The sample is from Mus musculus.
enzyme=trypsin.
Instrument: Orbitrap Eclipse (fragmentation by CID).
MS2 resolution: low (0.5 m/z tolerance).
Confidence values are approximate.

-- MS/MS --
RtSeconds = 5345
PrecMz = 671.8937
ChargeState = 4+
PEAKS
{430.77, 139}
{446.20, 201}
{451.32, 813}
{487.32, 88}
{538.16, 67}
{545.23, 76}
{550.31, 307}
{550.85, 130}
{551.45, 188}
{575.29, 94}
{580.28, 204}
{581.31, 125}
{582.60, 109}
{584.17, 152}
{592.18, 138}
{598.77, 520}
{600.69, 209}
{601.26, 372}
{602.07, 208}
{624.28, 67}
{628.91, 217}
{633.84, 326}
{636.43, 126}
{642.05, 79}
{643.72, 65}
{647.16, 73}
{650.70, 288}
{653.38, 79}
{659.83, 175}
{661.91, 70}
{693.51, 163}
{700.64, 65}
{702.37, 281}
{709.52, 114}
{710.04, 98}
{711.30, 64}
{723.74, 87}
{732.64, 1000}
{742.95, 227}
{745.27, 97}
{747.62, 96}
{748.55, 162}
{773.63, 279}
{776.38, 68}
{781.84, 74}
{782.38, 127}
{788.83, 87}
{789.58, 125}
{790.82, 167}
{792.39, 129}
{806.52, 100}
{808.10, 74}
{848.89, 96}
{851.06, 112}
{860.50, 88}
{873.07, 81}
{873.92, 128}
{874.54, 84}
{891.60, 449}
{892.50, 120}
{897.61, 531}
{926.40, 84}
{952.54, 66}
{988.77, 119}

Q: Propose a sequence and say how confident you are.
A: (+304.21)-SAVDLTPIVVEDK(+304.21)EEK(+304.21) (prob. 99%)

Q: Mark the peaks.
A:
- 451.32: y1
- 580.28: y2
- 598.77: y10(3+)
- 601.26: b9(2+)
- 650.70: b10(2+)
- 709.52: y3
- 891.60: b6
- 892.50: b6+i
- 897.61: y10(2+)
- 988.77: b13(2+) or b7

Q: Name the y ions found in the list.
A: y1, y2, y3 and y10.